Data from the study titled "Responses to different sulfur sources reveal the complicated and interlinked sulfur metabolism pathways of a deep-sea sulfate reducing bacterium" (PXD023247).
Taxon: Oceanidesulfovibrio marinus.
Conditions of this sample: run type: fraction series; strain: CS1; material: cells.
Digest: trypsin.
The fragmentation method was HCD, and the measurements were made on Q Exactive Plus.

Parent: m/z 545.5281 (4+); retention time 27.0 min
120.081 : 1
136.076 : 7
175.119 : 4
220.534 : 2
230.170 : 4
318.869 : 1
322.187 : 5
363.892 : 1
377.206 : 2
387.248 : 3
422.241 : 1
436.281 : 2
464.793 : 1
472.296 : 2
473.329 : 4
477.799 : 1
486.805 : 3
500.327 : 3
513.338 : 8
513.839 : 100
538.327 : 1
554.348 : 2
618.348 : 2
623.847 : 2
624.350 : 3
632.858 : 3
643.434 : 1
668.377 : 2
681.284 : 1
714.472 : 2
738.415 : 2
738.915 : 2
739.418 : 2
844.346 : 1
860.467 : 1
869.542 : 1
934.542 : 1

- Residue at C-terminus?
  The residue is arginine (R).

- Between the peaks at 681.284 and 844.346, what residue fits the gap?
  Gap 163.062: tyrosine (Y), residue mass 163.063.

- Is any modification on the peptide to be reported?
  Affirmative: a TMT 6/10/11-plex tag on the N-terminus and a TMT 6/10/11-plex tag on K1.

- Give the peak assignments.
  175.119: y1
322.187: y2
681.284: y5
844.346: y6
436.281: b3(2+)
486.805: b4(2+)
632.858: b6(2+)
422.241: b6(3+)
668.377: b7(2+)
477.799: b4-H2O(2+)
623.847: b6-H2O(2+)
624.350: b6-NH3(2+)
120.081: F immonium
136.076: Y immonium
230.170: tag ion

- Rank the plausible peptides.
  (+229.16)-K(+229.16)FHTYEAYEDDFR
Certainty: almost certain, 99%

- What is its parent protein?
  Menaquinol oxidoreductase (DQK91_17335, A0A6P1ZDW8), residues 307 to 319.